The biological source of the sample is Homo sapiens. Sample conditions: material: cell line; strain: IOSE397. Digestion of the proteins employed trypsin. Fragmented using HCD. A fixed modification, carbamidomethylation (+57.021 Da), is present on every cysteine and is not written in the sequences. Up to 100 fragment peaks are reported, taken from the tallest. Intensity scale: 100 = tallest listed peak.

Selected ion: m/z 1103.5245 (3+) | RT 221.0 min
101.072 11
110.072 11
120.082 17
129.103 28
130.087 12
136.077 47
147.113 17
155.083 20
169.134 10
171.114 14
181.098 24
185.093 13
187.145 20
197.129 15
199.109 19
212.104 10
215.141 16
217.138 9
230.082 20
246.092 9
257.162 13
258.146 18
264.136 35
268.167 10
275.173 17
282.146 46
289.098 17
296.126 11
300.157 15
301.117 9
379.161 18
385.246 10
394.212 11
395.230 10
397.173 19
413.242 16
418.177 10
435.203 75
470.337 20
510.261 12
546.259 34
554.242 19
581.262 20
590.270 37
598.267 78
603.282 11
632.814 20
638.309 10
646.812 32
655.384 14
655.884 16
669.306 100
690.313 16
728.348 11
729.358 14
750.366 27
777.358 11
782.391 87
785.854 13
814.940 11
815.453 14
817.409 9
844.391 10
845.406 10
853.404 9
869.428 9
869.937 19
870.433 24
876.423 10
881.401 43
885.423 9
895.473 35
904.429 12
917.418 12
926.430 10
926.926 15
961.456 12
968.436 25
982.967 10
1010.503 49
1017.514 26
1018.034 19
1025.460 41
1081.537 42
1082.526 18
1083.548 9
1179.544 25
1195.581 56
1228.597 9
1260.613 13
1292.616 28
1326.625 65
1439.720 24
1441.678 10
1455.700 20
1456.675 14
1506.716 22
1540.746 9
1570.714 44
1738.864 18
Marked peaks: 147.113: y1, 275.173: y2, 435.203: y3, 598.267: y4, 669.306: y5, 782.391: y6, 895.473: y7, 1010.503: y8, 1081.537: y9, 1195.581: y10, 1326.625: y11, 1439.720: y12, 1540.746: y13, 1738.864: y15, 869.937: y15^2, 554.242: b4, 750.366: b6, 881.401: b7, 968.436: b8, 1025.460: b9, 1179.544: b11, 590.270: b11^2, 1292.616: b12, 646.812: b12^2, 1455.700: b13, 728.348: b13^2, 1570.714: b14, 785.854: b14^2, 129.103: y1-H2O, 130.087: y1-NH3, 257.162: y2-H2O, 258.146: y2-NH3, 418.177: y3-NH3, 817.409: b7-CH4SO, 961.456: b9-CH4SO, 581.262: b11-H2O^2, 1506.716: b14-CH4SO, 926.430: b17-H2O^2, 926.926: b17-NH3^2, 982.967: b18-H2O^2, 155.083: internal GP, 169.134: internal PV-CO, 171.114: internal GL, 181.098: internal PT-H2O, 187.145: internal TI-CO, 197.129: internal PV, 199.109: internal PT, 212.104: internal GPG, 215.141: internal TI, 246.092: internal MN, 268.167: internal PGL, 282.146: internal PTT-H2O, 289.098: internal CQ, 300.157: internal PTT, 301.117: internal NAD, 413.242: internal PTTI, 546.259: internal PGLYD, 101.072: imm Q, 136.077: imm Y, 870.433: y15^2+i
Leading candidate: YM[+15.9949]SRPVMSGPGLYDPTTIMNADILAYCQK
Match confidence: secure
Chemical formula: C144H226N36O45S4; Theoretical neutral mass: 3307.5386 Da; Mass error: +4.0 ppm; Share of listed intensity explained: 75%; Bonds covered: 22 of 28; Protein's organism: Homo sapiens